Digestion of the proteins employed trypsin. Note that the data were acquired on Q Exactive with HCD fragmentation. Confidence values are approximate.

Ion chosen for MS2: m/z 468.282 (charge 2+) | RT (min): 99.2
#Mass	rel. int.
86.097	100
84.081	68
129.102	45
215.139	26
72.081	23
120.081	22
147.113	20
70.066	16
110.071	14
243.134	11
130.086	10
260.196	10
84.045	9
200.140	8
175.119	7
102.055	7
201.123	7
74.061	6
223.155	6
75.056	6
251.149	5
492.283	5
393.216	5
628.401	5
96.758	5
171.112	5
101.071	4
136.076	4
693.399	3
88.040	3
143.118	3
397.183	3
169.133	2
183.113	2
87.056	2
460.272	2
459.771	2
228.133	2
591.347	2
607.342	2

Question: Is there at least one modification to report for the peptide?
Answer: No, none.

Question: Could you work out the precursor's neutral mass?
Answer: Neutral mass = 2 × (m/z − 1.00728) = 934.549 Da.

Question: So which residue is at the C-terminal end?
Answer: Lysine, i.e. K.

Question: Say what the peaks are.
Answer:
ion	m/z
E-18 immonium	84.05
K-17 immonium	84.08
L/I immonium	86.10
E immonium	102.06
F immonium	120.08
y1-18	129.10
y1-17	130.09
y1	147.11
y2	260.20
precursor-17(2+)	459.77
y4	460.27
y5	607.34

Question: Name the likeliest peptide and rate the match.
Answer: KSLFAELK
Probability correct: 0.98

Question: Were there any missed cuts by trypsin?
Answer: 1 missed: after K1.

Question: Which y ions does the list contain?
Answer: y1, y2, y4 and y5.

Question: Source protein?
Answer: protein disulfide-isomerase (TRIADDRAFT_50999, B3SA60, Trichoplax adhaerens), residues 357 to 364.